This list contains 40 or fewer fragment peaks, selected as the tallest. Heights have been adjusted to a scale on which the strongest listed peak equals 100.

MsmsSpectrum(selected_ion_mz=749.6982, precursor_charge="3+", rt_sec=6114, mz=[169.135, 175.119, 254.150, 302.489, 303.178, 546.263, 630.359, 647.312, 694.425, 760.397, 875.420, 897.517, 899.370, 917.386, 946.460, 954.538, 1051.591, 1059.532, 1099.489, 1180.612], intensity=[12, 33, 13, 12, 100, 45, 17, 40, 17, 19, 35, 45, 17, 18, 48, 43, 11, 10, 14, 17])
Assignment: TGTAEADEAAVTALADLTGADQR
How sure: 90%
Not ruled out: none close
Modifications: none; Elemental formula: C91H151N27O39; Mass error: +2.9 ppm; Explained intensity: 65%; Bonds covered: 8 of 22; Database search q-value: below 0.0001
Peak annotations: 175.12 [y1]; 303.18 [y2]; 546.26 [y5]; 647.31 [y6]; 760.40 [y7]; 875.42 [y8]; 899.37 [b10-H2O]; 917.39 [b10]; 946.46 [y9]; 1099.49 [b12-H2O]

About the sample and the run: Sample species: Microbacterium sp. Sample conditions: strain: HG3. The peptides come from proteins digested with trypsin. The spectra were recorded on Q Exactive HF.